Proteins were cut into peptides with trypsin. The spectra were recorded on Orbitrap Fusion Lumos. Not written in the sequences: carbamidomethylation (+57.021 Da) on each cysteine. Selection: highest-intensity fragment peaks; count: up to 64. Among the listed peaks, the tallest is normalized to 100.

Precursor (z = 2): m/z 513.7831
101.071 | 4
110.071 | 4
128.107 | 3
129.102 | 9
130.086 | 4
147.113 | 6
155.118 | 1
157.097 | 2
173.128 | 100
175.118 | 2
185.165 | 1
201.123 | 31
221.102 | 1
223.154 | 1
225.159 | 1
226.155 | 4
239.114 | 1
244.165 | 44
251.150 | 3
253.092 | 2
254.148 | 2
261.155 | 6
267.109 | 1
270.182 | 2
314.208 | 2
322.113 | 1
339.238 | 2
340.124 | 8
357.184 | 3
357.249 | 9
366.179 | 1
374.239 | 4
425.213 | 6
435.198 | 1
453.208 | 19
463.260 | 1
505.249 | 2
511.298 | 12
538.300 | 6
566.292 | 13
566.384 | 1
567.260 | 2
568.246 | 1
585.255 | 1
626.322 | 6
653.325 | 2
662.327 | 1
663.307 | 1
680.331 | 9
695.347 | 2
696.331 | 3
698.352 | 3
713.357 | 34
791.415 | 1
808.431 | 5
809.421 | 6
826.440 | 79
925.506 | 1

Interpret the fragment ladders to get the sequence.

The uncharged mass of the precursor at m/z 513.7831 (2+) is 1025.552 Da.

Stepping through the y ions from the C-terminus, beginning from water plus a proton (19.018):
y1 147.113: +128.095 = K
y2 261.155: +114.042 = N
y3 374.239: +113.084 = L/I
y4 511.298: +137.059 = H
y5 626.322: +115.024 = D
y6 713.357: +87.035 = S
y7 826.440: +113.083 = L/I
y8 925.506: +99.066 = V
Last y ion to whole peptide (MH+): 101.05 = T

b ladder (N-terminus first), start = proton (1.007):
b2 201.123: +200.116 = a gap that fits L/I + S, or T + V (order open)
b3 314.208: +113.085 = L/I
b ion 653.325: +339.117 = residues left unassigned
Final b -> MH+ less water: 355.22 = residues left unassigned

The sequence assigned to this spectrum is TVISDHINK, and its computed mass is 1025.551 Da. The ladders do not distinguish L from I.

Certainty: 99%
Fragment assignments:
110.07 → immonium H
129.10 → y(1)-H2O
130.09 → y(1)-NH3
147.11 → y(1)
173.13 → a(2)
201.12 → b(2)
223.15 → internal HI-CO
251.15 → internal HI
253.09 → internal DH
261.16 → y(2)
314.21 → b(3)
322.11 → internal SDH-H2O
340.12 → internal SDH
357.18 → y(6)^2+
366.18 → internal DHI
374.24 → y(3)
453.21 → internal ISDH
463.26 → y(8)^2+
511.30 → y(4)
626.32 → y(5)
653.33 → b(6)
695.35 → y(6)-H2O
696.33 → y(6)-NH3
713.36 → y(6)
808.43 → y(7)-H2O
809.42 → y(7)-NH3
826.44 → y(7)
925.51 → y(8)